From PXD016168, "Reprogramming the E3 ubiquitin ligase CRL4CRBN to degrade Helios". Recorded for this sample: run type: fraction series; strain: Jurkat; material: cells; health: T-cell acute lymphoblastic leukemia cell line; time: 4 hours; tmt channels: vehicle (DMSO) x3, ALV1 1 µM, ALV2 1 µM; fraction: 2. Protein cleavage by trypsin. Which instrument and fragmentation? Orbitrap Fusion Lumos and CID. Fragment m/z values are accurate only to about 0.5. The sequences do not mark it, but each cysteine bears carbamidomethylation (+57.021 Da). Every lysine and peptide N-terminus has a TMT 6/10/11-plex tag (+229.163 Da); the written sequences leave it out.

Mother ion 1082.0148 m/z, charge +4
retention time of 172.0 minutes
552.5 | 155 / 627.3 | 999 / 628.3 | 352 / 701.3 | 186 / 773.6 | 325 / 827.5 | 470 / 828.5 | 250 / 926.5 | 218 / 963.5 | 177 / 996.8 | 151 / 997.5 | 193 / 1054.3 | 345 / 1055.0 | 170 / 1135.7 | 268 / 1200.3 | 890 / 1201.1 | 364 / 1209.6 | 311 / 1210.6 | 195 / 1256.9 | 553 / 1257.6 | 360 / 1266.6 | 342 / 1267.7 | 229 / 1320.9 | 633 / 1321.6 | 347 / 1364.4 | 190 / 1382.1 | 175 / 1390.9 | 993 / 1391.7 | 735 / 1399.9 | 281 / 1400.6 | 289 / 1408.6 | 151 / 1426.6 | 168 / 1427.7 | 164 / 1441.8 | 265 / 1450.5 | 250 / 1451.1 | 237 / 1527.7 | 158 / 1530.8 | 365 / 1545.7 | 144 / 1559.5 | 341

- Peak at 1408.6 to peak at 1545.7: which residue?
  Measured gap 137.1 versus residue mass 137.1: a match to histidine (H).

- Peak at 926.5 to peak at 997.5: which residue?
  With a residue mass of 71.0, alanine (A) matches the gap of 71.0.

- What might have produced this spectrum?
  GDADLYVSASSLHPSFDDYELQSATCGPDAVSIPAHFR
Probability: 0.99

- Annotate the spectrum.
  y5 (627.3), y5 13C (628.3), b5 (701.3), b13^2+ (773.6), y7 (827.5), y7 13C (828.5), y8 (926.5), b7 (963.5), b17^2+ (996.8), y9 (997.5), b18^2+ (1054.3), b19^2+ (1135.7), b20^2+ (1200.3), y11 (1209.6), y11 13C (1210.6), b21^2+ (1256.9), y12 (1266.6), y12 13C (1267.7), b22^2+ (1320.9), b23^2+ (1364.4), y25-NH3^2+ or y25-H2O^2+ (1382.1), y25^2+ (1390.9), b24^2+ (1399.9), b12 (1408.6), y13 (1426.6), y13 13C (1427.7), y14 (1527.7), b13 (1545.7), y28^2+ (1559.5)

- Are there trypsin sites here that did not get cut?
  Missed sites: 0.